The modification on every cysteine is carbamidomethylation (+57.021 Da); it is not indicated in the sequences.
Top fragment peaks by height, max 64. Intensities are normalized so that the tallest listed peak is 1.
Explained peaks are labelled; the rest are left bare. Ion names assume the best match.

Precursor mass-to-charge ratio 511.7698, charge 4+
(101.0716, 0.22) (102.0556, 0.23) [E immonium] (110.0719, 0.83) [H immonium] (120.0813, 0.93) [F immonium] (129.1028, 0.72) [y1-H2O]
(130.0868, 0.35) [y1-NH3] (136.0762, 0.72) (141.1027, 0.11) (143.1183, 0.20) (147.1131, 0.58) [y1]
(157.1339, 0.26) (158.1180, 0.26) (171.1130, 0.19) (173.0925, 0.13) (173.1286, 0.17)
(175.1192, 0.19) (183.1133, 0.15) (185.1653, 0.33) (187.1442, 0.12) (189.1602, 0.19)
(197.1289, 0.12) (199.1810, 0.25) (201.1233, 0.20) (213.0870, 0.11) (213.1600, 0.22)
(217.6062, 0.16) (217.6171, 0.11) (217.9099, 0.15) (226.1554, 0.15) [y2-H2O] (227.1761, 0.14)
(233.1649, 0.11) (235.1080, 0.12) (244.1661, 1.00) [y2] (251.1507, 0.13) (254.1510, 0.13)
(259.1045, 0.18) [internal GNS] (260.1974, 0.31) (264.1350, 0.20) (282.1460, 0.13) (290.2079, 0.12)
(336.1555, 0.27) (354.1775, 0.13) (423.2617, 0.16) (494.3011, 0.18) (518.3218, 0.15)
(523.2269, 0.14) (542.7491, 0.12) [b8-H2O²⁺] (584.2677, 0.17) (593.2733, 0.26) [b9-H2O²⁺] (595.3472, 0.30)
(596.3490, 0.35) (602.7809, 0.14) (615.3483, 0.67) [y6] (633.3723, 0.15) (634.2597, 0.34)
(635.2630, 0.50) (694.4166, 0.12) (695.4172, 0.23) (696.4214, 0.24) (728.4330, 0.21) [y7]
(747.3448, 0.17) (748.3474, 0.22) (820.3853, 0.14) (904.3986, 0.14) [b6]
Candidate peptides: {"M[Oxidation]K[GG]TFHEPTTILGNSLPK": "90%"}
PTMs: oxidation on M1 and a diglycine remnant of ubiquitin on K2 | Formula: C90H146N24O28S | Monoisotopic mass: 2043.0459 Da | Precursor mass error: +2.0 ppm | Explained intensity: 39% | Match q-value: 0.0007 | Source protein: KAT8 regulatory NSL complex subunit 1-like protein (KANSL1L, A0AUZ9) | Species: Homo sapiens | Neutral mass: 2043.050 Da | Residues whose order the peaks leave open: M1-E6, P7-I10, G12-L15
Probably co-isolated: EEQHQLAVTAYLK (3+, m/z 510.60): 260.1974 [y2] | 423.2617 [y3] | 494.3011 [y4] | 595.3472 [y5] | 694.4166 [y6]

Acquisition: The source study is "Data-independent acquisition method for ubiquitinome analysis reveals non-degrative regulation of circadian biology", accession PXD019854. The sample originates from Homo sapiens. Sample conditions: strain: U2OS; material: cells; treatment: MG132 (proteasome inhibitor); dose: 10 µM; time: 4 h; medium: DMEM with 10% fetal bovine serum; extract: diGly (K-ε-GG) antibody enrichment; fraction: pool P2. The proteins were cleaved with trypsin. Fragmentation by HCD; spectra measured on Q Exactive.